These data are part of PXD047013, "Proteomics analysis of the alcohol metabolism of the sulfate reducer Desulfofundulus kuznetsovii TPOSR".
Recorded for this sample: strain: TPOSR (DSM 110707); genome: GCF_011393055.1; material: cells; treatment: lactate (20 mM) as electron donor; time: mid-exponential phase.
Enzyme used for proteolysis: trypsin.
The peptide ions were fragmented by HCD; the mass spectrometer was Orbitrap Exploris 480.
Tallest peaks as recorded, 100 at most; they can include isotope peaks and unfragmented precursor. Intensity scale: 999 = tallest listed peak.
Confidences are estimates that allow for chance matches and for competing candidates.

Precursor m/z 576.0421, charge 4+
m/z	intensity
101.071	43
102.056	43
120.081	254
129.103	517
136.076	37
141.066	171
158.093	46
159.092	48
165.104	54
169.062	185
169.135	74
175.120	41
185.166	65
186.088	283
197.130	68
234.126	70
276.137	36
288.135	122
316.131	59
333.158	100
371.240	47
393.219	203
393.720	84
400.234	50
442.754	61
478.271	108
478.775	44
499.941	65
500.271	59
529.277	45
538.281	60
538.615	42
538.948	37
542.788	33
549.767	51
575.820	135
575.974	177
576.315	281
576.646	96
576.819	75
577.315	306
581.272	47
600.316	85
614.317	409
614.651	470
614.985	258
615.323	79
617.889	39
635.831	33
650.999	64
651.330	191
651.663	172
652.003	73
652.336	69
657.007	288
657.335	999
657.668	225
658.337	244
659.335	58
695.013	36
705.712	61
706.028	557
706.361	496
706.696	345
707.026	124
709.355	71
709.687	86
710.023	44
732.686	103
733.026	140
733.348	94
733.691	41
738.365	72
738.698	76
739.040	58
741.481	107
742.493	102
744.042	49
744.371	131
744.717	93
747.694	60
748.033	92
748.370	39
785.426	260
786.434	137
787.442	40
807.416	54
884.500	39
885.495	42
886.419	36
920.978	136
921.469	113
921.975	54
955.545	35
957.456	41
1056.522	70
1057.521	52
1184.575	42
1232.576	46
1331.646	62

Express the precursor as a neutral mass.
A neutral mass of 2300.139 Da follows from (m/z − 1.00728) × 4.

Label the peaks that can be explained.
175.120 y1 | 400.234 y3 | 529.277 y4 | 600.316 y5 | 657.335 y6 | 785.426 y7 | 393.219 y7²⁺ | 884.500 y8 | 442.754 y8²⁺ | 955.545 y9 | 478.271 y9²⁺ | 542.788 y10²⁺ | 635.831 y11²⁺ | 499.941 y13³⁺ | 538.281 y14³⁺ | 920.978 y16²⁺ | 614.317 y16³⁺ | 657.007 y17³⁺ | 706.028 y18³⁺ | 744.042 y19³⁺ | 186.088 b2 | 333.158 b3 | 169.062 b2-NH3 | 316.131 b3-NH3 | 158.093 a2 | 276.137 internal FQ | 101.071 Q immonium | 102.056 E immonium | 120.081 F immonium | 159.092 W immonium | 393.720 y7²⁺ iso1 | 478.775 y9²⁺ iso1 | 500.271 y13³⁺ iso1 | 538.615 y14³⁺ iso1 | 538.948 y14³⁺ iso2 | 614.651 y16³⁺ iso1 | 614.985 y16³⁺ iso2 | 615.323 y16³⁺ iso3 | 658.337 y6 iso1 | 659.335 y6 iso2 | 706.361 y18³⁺ iso1 | 706.696 y18³⁺ iso2 | 707.026 y18³⁺ iso3 | 786.434 y7 iso1 | 787.442 y7 iso2

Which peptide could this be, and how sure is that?
* ANFQDIDRAWEAVKGAEQPR (very high, 99%)

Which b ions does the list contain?
b2 and b3.

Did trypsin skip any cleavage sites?
n = 2; after R8 and K14.